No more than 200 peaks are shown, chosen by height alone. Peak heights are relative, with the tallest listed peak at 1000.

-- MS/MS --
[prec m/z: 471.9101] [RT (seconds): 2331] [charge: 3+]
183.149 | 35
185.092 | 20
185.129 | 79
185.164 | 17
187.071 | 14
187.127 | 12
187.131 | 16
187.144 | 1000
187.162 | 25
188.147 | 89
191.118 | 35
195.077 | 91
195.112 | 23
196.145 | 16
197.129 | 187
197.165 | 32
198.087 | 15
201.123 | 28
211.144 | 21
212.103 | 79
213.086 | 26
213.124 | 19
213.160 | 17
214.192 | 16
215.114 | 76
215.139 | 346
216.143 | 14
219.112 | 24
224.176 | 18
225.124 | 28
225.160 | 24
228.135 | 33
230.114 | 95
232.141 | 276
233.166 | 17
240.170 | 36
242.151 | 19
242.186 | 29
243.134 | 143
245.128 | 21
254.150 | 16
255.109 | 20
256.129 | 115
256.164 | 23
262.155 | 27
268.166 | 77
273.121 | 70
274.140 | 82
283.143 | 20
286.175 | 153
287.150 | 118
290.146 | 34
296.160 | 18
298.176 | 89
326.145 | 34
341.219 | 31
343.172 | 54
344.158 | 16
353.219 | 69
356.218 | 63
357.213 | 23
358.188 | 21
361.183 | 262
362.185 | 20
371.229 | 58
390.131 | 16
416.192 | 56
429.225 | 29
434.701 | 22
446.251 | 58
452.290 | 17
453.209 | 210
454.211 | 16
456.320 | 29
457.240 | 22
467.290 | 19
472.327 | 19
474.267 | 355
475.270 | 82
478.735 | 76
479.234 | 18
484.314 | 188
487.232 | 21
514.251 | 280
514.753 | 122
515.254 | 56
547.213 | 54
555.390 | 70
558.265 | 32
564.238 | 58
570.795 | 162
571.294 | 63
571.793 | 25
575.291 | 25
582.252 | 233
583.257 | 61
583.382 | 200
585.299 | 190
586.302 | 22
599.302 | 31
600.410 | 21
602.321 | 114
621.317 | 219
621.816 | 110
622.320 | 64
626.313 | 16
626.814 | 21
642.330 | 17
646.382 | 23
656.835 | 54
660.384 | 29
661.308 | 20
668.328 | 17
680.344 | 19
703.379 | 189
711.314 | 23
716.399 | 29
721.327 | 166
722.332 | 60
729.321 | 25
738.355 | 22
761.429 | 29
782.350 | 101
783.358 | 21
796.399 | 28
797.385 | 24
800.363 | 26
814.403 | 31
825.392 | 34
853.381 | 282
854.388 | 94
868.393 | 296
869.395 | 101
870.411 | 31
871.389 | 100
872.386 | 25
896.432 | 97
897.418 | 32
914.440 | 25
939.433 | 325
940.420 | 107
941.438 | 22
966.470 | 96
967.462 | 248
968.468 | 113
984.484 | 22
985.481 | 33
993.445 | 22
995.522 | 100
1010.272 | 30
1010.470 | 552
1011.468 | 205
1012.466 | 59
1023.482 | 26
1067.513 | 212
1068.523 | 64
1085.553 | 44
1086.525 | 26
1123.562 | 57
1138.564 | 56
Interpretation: TATIAAFREYDR (99%)
Modified residues: none; Chemical formula: C62H96N18O20; Calculated monoisotopic mass: 1412.7048 Da; Protein match: EF-hand domain-containing protein (LMXM_11_0810, E9ANM5); Position in protein: 904-915; Observed mass: 1412.708 Da; Order not fixed by the main ion series: A6-F7, D11-R12
Marked peaks:
  290.15 y2+
  453.21 y3+
  582.25 y4+
  738.36 y5+
  478.74 y7++
  514.25 y8++
  570.80 y9++
  621.32 y10++
  656.84 y11++
  274.14 b3+
  273.12 y2-NH3+
  564.24 y4-H2O+
  721.33 y5-NH3+
  868.39 y6-NH3+
  434.70 y6-NH3++
  939.43 y7-NH3+
  1010.47 y8-NH3+
  1123.56 y9-NH3+
  256.13 b3-H2O+
  256.16 int(IAA)
  268.17 int(ATI-H2O)
  286.18 int(ATI)
  357.21 int(ATIA)
  446.25 int(AAFR)
  454.21 y3+ iso1
  479.23 y7++ iso1
  514.75 y8++ iso1
  515.25 y8++ iso2
  571.29 y9++ iso1
  571.79 y9++ iso2
  583.26 y4+ iso1
  621.82 y10++ iso1
  622.32 y10++ iso2
  722.33 y5-NH3+ iso1
  869.40 y6-NH3+ iso1
  1011.47 y8-NH3+ iso1
  1012.47 y8-NH3+ iso2
Likely also present: KLELVQTQLEGR/3 at m/z 471.94, with y2+ 232.14, b2+ 242.19, y3+ 361.18, b3+ 371.23, y4+ 474.27, b4+ 484.31, b5+ 583.38, y5+ 602.32

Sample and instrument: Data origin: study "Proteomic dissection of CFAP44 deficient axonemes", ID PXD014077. Sample: Leishmania mexicana MHOM/GT/2001/U1103. Conditions of this sample: strain: MHOM/GT/2001/U1103 Cas9 T7; material: flagellar skeletons (axonemes) of promastigotes; genotype: parental (Cas9 T7); extract: detergent- and salt-insoluble flagellar skeleton fraction. Proteins were digested with trypsin. Instrument: Q Exactive (fragmentation by HCD).